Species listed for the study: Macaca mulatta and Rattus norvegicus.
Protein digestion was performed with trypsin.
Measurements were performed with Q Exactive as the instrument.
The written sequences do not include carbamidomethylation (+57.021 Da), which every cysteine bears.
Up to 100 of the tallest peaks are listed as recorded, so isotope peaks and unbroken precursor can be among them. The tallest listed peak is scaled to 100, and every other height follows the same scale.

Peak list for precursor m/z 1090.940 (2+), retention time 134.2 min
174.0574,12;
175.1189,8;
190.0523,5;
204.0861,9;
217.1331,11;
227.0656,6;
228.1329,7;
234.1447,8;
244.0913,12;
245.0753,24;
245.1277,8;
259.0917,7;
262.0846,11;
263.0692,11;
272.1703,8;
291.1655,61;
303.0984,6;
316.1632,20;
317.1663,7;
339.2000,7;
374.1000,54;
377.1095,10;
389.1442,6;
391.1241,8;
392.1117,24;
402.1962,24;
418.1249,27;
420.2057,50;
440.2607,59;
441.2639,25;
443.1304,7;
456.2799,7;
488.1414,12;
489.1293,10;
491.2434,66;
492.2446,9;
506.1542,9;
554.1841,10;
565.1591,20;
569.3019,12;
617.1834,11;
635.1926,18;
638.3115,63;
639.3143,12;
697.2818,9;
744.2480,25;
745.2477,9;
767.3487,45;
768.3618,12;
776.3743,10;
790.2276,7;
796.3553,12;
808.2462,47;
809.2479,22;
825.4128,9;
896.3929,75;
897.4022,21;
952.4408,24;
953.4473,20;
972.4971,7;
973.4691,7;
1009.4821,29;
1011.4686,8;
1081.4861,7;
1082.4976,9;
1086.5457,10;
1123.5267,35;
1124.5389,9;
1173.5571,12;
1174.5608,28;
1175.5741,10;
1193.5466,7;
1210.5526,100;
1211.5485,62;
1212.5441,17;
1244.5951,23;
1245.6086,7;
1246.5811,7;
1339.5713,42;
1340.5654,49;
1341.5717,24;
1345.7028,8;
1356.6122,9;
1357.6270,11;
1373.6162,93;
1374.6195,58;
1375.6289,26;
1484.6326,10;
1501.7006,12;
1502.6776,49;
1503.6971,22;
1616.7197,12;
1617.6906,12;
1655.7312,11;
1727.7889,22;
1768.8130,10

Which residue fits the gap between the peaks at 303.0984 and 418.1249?
The observed gap, 115.0265, agrees with the residue mass of aspartate (D), 115.0269.

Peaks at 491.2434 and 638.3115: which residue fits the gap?
The residue mass of phenylalanine (F) is 147.0684, which matches the gap of 147.0681.

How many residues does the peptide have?
The peptide is 18 residues long.

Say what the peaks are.
234.1447 = y2, 291.1655 = y3, 420.2057 = y4, 491.2434 = y5, 638.3115 = y6, 767.3487 = y7, 896.3929 = y8, 1009.4821 = y9, 1123.5267 = y10, 1210.5526 = y11, 1373.6162 = y12, 1502.6776 = y13, 1616.7197 = y14, 174.0574 = b1, 303.0984 = b2, 418.1249 = b3, 565.1591 = b4, 808.2462 = b6, 402.1962 = y4-H2O, 1484.6326 = y13-H2O, 744.2480 = b6-CH4SO, 790.2276 = b6-H2O, 227.0656 = internal ED-H2O, 228.1329 = internal NI, 244.0913 = internal NE, 245.0753 = internal ED, 259.0917 = internal EE, 262.0846 = internal M(ox)N, 263.0692 = internal DM(ox), 374.1000 = internal EDM(ox)-H2O, 377.1095 = internal DM(ox)N, 391.1241 = internal M(ox)NE, 392.1117 = internal EDM(ox), 506.1542 = internal EDM(ox)N, 492.2446 = y5 13C, 639.3143 = y6 13C, 745.2477 = b6-CH4SO 13C, 809.2479 = b6 13C, 897.4022 = y8 13C, 1124.5389 = y10 13C, 1211.5485 = y11 13C, 1212.5441 = y11 13C2, 1374.6195 = y12 13C, 1375.6289 = y12 13C2

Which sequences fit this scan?
(ac)-MEDM(ox)NEYSNIEEFAEGSK
Match confidence: confident, 99%
Also possible: none

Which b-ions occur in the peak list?
b1, b2, b3, b4 and b6.

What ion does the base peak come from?
Ion: y11. m/z: 1210.5526. Corresponds to the last 11 residues (SNIEEFAEGSK), charge 1+.

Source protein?
Heterogeneous nuclear ribonucleoprotein D-like (HNRNPDL, H9ESS0, Macaca mulatta), residues 120 to 137 (other genes whose proteins hold it: 3).